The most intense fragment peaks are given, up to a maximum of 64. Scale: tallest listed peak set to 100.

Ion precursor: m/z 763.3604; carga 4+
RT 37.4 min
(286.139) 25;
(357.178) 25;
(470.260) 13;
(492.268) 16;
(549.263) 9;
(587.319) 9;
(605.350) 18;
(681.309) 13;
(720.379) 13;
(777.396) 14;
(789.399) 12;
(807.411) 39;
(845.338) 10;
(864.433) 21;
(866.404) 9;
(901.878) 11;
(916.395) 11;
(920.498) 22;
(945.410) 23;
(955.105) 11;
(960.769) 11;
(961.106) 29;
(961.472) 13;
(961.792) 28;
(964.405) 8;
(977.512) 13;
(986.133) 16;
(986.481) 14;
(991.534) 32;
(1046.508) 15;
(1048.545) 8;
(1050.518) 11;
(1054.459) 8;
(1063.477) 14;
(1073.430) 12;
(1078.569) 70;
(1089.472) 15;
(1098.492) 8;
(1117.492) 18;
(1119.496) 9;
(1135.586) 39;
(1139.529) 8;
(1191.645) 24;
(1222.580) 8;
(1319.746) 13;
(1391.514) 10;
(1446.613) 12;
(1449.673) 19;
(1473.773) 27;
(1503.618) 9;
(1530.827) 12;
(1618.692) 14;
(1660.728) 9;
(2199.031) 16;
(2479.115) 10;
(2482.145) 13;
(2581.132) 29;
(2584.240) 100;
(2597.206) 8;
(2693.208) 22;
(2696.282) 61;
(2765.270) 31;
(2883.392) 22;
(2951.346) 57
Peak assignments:
b3: 286.139
b4: 357.178
b5: 470.260
y4: 492.268
y11-H2O(2+): 587.319
y5: 605.350
y6: 720.379
y7-H2O: 789.399
y7: 807.411
y8: 920.498
y27(3+): 960.769
y27(3+) isotope: 961.106
y9: 991.534
y19-NH3(2+): 1054.459
y10: 1078.569
y20-H2O(2+): 1089.472
y20(2+): 1098.492
y21-NH3(2+): 1139.529
y11: 1191.645
b14: 1446.613
y14: 1473.773
y24: 2581.132
y26: 2765.270
y28: 2951.346
Candidate peptides:
1. VADALTNAVAH[+15.9949]VDDMPNALSALSDLHAHK, carrying a calcium ion in place of two protons (+37.947 Da) at an undetermined site: uncertain
2. VADALTNAVAHVDDM[+15.9949]PNALSALSDLHAHK and a calcium ion in place of two protons (+37.947 Da), position not fixed by the fragments: uncertain
Positional isomers that this scan does not fully resolve.
Source protein: Hemoglobin subunit alpha (HBA1, P69905)
Measured neutral mass: 3049.412 Da

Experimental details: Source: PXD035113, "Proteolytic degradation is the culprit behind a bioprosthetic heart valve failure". Species: Homo sapiens. Digestion enzyme: trypsin. Instrument | maXis.